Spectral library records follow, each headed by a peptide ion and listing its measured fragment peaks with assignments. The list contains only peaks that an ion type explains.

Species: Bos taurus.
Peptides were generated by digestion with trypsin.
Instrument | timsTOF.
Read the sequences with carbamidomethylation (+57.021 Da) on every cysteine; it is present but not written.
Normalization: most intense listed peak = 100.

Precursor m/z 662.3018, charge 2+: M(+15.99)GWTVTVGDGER
    (327.143, 10) = b(3)-64
    (361.181, 12) = y(3)
    (373.133, 4) = b(3)-18
    (391.141, 30) = b(3)
    (428.193, 8) = b(4)-64
    (474.176, 16) = b(4)-18
    (492.190, 23) = b(4)
    (533.227, 67) = y(5)
    (573.242, 11) = b(5)-18
    (628.303, 5) = b(6)-64
    (630.299, 21) = prec-64^2
    (632.297, 54) = y(6)
    (653.300, 5) = prec-18^2
    (733.345, 79) = y(7)
    (832.411, 65) = y(8)
    (933.459, 100) = y(9)
    (1119.544, 12) = y(10)
    (1323.595, 10) = prec
ID confidence: 99%